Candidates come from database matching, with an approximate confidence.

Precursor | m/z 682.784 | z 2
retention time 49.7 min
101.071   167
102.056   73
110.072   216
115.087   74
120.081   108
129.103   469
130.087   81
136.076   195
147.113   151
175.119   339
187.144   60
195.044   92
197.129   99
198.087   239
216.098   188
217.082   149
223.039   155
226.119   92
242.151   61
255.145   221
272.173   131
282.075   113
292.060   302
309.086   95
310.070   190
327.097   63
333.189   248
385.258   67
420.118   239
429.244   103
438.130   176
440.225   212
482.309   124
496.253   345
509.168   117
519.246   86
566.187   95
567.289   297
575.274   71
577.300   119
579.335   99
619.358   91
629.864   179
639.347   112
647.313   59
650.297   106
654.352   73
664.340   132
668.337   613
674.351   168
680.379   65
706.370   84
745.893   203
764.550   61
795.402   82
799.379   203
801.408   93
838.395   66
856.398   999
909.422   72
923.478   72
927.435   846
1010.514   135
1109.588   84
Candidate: C[+47.9847]ASQAGMTAYGTR (very likely)
Modifications: trioxidation on C1; Elemental formula: C52H85N17O22S2; Matched intensity: 57%; Protein: Calponin-3 (CNN3, Q15417); Taxon: Homo sapiens; Neutral mass: 1363.553 Da
Fragment ions: 101.071 (imm(Q)); 136.076 (imm(Y)); 175.119 (y1); 195.044 (a2); 198.087 (SQ-H2O internal); 216.098 (SQ internal); 223.039 (b2); 282.075 (a3); 292.060 (b3-H2O); 310.070 (b3); 333.189 (y3); 420.118 (b4-H2O); 438.130 (b4); 496.253 (y4); 509.168 (b5); 519.246 (y10-H2O^2); 566.187 (b6); 567.289 (y5); 668.337 (y6); 799.379 (y7); 838.395 (y8-H2O); 856.398 (y8); 909.422 (y9-H2O); 927.435 (y9)

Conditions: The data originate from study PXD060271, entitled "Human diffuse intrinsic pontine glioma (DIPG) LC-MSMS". The material is from Homo sapiens. Sample conditions: material: cells; extract: anti-Flag immunoprecipitation. Protease: trypsin. Fragmentation: HCD; instrument: Q Exactive HF.